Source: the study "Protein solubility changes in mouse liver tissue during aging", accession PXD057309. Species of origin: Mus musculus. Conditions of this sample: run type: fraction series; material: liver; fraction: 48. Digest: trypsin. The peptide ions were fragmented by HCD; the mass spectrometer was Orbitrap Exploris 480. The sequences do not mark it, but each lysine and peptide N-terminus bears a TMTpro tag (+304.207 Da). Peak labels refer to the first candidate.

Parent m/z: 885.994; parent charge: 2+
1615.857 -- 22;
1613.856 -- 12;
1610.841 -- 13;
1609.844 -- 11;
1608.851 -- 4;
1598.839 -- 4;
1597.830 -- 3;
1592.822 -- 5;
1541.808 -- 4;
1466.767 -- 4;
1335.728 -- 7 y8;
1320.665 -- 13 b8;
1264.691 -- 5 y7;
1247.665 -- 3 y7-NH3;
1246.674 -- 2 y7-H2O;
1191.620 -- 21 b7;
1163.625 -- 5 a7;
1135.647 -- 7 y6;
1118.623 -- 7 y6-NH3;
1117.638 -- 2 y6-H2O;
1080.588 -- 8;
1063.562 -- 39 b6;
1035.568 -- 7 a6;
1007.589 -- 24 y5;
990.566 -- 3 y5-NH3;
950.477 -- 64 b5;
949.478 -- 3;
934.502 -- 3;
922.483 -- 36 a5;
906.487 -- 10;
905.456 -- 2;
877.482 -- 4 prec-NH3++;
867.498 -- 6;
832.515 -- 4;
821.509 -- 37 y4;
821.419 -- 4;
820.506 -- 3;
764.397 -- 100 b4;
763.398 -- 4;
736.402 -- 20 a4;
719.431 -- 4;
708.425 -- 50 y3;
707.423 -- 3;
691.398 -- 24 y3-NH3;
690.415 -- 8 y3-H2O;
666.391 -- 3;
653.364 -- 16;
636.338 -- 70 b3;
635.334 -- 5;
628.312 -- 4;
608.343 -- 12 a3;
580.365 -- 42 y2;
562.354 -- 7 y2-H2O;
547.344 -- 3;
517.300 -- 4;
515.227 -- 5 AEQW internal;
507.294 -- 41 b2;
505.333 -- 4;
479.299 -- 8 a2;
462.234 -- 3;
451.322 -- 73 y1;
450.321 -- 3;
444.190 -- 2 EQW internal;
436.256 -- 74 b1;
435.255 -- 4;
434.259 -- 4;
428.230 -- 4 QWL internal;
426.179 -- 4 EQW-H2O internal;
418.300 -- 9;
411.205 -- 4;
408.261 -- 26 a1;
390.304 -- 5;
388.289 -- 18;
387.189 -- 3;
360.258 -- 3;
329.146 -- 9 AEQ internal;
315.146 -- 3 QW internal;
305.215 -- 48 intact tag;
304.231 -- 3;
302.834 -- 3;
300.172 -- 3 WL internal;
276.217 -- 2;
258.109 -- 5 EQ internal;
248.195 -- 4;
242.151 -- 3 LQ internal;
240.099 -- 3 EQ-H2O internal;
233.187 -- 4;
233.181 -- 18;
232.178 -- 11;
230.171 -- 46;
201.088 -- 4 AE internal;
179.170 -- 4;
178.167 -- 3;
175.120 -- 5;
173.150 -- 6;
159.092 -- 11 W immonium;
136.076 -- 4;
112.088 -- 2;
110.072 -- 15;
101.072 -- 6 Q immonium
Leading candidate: MAEQWLQEK - 0.99
Mods: only the fixed ones; Intensity explained: 73%; Bonds covered: 8 of 8; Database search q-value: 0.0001